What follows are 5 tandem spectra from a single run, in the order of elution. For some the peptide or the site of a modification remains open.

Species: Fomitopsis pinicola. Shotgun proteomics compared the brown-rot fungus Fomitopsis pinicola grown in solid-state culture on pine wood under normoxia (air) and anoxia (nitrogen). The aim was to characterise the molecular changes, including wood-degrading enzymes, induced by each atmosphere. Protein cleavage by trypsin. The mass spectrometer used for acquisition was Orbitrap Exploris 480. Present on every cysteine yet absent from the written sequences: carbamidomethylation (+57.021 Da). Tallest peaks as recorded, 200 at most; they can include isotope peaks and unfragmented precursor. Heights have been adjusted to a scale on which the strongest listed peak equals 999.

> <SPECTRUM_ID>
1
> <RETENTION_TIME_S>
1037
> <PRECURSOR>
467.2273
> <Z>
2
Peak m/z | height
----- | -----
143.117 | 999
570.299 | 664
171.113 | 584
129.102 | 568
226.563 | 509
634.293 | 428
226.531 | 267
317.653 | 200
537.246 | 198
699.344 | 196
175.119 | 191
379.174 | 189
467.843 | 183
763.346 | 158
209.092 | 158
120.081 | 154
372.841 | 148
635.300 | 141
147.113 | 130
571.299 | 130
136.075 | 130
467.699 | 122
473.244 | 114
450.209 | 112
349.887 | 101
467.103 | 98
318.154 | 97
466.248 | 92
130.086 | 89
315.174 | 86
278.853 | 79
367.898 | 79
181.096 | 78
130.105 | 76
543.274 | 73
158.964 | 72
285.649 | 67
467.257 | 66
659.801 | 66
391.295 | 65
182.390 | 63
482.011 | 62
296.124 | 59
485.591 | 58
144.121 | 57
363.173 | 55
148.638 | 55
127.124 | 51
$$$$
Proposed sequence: AVEPSAGM(+15.99)R 99%
Modified residues: oxidation on M8
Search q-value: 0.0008
Peak assignments:
ion	m/z
y1 +R	175.12
y3 +GM(+15.99)	379.17
y4 +A	450.21
y5 +S	537.25
y6 +P	634.29
y6^2	317.65
y7 +E	763.35
b2 +AV	171.11
y3-CH4SO	315.17
y5-CH4SO	473.24
y6-CH4SO	570.30
y7-CH4SO	699.34
a2	143.12
a2+i	144.12
y6^2+i	318.15
y6-CH4SO+i	571.30
y6+i	635.30

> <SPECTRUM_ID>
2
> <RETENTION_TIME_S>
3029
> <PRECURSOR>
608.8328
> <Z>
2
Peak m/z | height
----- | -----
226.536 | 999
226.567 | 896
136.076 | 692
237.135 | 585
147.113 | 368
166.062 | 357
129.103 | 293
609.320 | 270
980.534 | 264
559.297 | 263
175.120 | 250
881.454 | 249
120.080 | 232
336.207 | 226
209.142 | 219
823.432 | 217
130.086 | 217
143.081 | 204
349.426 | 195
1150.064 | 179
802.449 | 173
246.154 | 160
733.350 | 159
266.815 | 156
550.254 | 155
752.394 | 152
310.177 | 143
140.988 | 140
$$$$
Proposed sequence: VHVTLEDLYK 99%
Modified residues: none
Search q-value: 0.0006
Peak assignments:
ion	m/z
y1 +K	147.11
y2 +Y	310.18
y7	881.45
y8 +V	980.53
y9^2 +H	559.30
b2 +VH	237.14
b3 +V	336.21
y1-H2O	129.10
y1-NH3	130.09
a2	209.14
immonium Y	136.08

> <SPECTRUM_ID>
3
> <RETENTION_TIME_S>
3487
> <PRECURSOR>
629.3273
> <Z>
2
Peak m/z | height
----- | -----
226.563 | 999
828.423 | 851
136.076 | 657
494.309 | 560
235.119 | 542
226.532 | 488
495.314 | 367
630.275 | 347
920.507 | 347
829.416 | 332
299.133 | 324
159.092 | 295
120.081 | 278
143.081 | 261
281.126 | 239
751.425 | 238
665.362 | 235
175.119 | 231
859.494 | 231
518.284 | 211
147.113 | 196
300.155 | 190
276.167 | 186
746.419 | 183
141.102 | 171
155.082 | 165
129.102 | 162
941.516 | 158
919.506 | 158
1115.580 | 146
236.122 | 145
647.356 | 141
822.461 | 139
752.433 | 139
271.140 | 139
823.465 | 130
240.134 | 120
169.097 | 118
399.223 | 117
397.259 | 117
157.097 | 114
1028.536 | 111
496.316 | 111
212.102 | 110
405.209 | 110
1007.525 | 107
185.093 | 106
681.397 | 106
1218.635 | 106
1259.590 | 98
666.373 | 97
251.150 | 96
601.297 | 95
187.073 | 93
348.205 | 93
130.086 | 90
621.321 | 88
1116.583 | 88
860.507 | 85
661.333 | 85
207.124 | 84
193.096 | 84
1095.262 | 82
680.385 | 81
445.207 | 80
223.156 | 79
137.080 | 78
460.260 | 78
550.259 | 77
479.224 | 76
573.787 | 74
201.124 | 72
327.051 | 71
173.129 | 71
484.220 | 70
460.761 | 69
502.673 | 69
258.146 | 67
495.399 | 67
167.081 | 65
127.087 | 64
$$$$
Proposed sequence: AASSIYFIETR 99%
Modified residues: none
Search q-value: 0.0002
Peak assignments:
ion	m/z
y1 +R	175.12
y2 +T	276.17
y3 +E	405.21
y5 +FI	665.36
y6 +Y	828.42
y7 +I	941.52
y8 +S	1028.54
y9 +S	1115.58
b2 +AA	143.08
y5-H2O	647.36
b3-H2O	212.10
b4-H2O	299.13
immonium F	120.08
immonium Y	136.08
immonium Y+i	137.08
y9+i	1116.58
Probable co-eluting peptide: YGPSLM(+15.99)PGGSPAAWPHIK [z=3] - y1 147.11, y3 397.26, y4 494.31, y5 680.39, y6 751.43, y7 822.46

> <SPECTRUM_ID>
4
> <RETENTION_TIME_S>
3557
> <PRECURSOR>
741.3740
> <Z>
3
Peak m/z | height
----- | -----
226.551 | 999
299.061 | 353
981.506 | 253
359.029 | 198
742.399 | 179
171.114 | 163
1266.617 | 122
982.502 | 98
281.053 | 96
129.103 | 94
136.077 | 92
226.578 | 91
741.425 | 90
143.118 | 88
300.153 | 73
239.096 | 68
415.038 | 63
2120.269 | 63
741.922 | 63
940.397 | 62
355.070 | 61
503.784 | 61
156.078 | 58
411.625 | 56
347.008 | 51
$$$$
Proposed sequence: VAEAAGVTWAGEVPEATAVEKH 60%
Peak assignments:
ion	m/z
y1 +H	156.08
y9	981.51
y12 +GEV	1266.62
b2 +VA	171.11
b3 +E	300.15
a2	143.12
y9+i	982.50

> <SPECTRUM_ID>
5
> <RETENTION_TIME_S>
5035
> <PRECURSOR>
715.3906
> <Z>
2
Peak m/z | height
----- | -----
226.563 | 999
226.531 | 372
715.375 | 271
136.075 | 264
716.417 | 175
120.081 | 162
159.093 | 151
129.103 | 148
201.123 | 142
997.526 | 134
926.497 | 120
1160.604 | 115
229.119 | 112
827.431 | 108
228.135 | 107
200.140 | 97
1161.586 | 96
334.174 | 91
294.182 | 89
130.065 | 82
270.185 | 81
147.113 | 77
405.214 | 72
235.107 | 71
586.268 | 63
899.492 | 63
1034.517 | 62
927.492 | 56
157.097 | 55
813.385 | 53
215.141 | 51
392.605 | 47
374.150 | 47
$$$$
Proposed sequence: VGIYAVEAYGIFK 99%
Modified residues: none
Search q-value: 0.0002
Peak assignments:
ion	m/z
y1 +K	147.11
y2 +F	294.18
y7	827.43
y8 +V	926.50
y9 +A	997.53
y10 +Y	1160.60
b2 +VG	157.10
b3 +I	270.19
y7-H2O^2	405.21
a2	129.10
int(GIY)	334.17
immonium F	120.08
immonium Y	136.08